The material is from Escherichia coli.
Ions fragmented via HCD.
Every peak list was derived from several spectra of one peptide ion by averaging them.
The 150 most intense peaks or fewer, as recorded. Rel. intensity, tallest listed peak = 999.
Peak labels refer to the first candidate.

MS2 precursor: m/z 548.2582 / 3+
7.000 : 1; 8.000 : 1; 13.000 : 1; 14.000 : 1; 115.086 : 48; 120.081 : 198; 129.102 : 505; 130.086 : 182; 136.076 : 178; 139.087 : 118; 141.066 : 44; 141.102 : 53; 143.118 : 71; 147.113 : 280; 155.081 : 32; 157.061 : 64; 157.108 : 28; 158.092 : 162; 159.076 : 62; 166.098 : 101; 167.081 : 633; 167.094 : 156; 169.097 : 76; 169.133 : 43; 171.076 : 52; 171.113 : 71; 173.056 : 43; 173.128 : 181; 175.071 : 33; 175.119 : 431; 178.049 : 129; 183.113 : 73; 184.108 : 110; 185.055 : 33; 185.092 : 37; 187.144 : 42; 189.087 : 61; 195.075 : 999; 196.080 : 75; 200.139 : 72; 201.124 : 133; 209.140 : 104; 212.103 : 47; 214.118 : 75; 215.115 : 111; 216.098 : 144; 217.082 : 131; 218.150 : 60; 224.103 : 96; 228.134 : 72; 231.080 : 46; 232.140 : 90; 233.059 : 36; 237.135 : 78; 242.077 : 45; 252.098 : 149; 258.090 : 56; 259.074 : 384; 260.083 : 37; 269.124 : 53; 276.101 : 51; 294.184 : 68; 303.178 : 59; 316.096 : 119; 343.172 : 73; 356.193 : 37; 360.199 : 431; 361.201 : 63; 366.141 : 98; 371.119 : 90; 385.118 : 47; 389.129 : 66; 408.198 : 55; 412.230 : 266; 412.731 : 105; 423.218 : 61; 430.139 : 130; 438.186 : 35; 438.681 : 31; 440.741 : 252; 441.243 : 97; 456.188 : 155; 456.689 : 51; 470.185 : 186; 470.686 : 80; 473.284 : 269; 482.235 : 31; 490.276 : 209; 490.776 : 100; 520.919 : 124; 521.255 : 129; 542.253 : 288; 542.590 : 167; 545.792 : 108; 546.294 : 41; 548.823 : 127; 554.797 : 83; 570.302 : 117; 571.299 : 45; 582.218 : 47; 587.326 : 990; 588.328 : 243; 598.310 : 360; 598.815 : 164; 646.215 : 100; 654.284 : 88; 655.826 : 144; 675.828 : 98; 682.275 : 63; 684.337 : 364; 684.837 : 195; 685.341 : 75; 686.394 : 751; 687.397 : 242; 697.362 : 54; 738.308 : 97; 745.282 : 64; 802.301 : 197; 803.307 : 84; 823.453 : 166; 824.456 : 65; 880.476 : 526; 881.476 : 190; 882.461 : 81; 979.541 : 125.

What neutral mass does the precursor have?
(m/z − 1.00728) × 3 = 1641.753 Da.

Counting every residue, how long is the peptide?
It has 16 residues.

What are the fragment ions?
143.12 internal LG-CO; 157.11 y1-H2O; 158.09 y1-NH3; 171.11 internal LG; 173.06 internal GN[+0.9840]; 175.12 y1; 189.09 internal SE-CO; 200.14 internal NL-CO; 209.14 internal HV-CO; 212.10 b2-CH4SO; 214.12 internal VN; 215.12 y2-NH3; 217.08 internal SE; 228.13 internal NL; 232.14 y2; 237.14 internal HV; 242.08 internal GN[+0.9840]S-H2O; 258.09 b2-H2O; 259.07 b2-NH3; 260.08 internal GN[+0.9840]S; 269.12 b3-CH4SO; 276.10 b2; 303.18 y3; 316.10 b3-NH3; 343.17 y4-NH3; 356.19 internal NLGA; 360.20 y4; 361.20 y4 iso1; 389.13 internal GN[+0.9840]SE; 408.20 internal GHVN; 412.23 y8++; 412.73 y8++ iso1; 430.14 b4-H2O; 440.74 y9++; 441.24 y9++ iso1; 470.19 b9-H2O++; 470.69 b9-H2O++ iso1; 473.28 y5; 490.28 y10++; 490.78 y10++ iso1; 542.25 p-H2O+++; 542.59 p-H2O+++ iso1; 545.79 y11-H2O++; 546.29 y11-H2O++ iso1; 554.80 y11++; 570.30 y6-NH3; 571.30 y6-NH3 iso1; 587.33 y6; 588.33 y6 iso1; 598.31 y12++; 598.82 y12++ iso1; 646.22 b6-H2O; 655.83 y13++; 675.83 y14-NH3++; 684.34 y14++; 684.84 y14++ iso1; 685.34 y14++ iso2; 686.39 y7; 687.40 y7 iso1; 745.28 b7-H2O; 802.30 b8-H2O; 803.31 b8-H2O iso1; 823.45 y8; 824.46 y8 iso1; 880.48 y9; 881.48 y9 iso1; 979.54 y10

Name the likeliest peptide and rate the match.
1) QM[+15.9949]GN[+0.9840]SEVGHVNLGAGR [99%]

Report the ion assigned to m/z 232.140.
Ion y2 is the peak at m/z 232.140: the last 2 residues (GR), charge 1+.

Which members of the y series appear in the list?
y1, y2, y3, y4, y5, y6, y7, y8, y9, y10, y11, y12, y13 and y14.

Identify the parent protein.
2,3-bisphosphoglycerate-independent phosphoglycerate mutase (gpmI, P37689), residues 60 to 75.

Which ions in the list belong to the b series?
b2.